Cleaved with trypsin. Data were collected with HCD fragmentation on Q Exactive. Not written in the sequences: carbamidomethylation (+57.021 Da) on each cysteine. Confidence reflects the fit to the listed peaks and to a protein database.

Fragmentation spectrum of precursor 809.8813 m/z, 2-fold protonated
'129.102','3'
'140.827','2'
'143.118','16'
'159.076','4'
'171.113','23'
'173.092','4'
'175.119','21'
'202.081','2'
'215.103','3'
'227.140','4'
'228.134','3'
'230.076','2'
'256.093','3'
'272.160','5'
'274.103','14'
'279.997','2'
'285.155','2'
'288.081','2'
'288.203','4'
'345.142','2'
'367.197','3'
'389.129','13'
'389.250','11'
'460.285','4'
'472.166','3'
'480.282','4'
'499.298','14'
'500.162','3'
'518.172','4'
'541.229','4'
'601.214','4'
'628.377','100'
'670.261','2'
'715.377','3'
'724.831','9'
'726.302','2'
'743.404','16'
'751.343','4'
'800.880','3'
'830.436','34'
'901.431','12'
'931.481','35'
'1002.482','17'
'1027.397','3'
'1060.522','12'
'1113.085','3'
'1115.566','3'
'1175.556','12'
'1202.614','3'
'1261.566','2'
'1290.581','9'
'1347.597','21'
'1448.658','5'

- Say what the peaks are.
  143.118 [a2], 159.076 [internal-TG], 171.113 [b2], 173.092 [internal-AT], 175.119 [y1], 256.093 [internal-TGD-H2O], 272.160 [b3], 274.103 [internal-TGD], 288.081 [internal-GDD], 288.203 [y2], 345.142 [internal-ATGD], 389.129 [internal-TGDD], 389.250 [y3], 460.285 [y4], 541.229 [b6-H2O], 628.377 [y6], 670.261 [b7-H2O], 724.831 [y14++], 743.404 [y7], 751.343 [y15-H2O++], 800.880 [precursor-H2O++], 830.436 [y8], 931.481 [y9], 1060.522 [y10], 1175.556 [y11], 1290.581 [y12], 1347.597 [y13], 1448.658 [y14]

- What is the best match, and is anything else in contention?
  VATGDDETSDPAATIR [very high, 99%]

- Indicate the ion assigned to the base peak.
  m/z 628.377 is identified as y6, representing the last 6 residues (PAATIR), charge 1+.

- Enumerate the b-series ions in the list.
  b2 and b3.

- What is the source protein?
  Fimbrin (TRIADDRAFT_59479, B3S5U5, Trichoplax adhaerens), residues 623 to 638.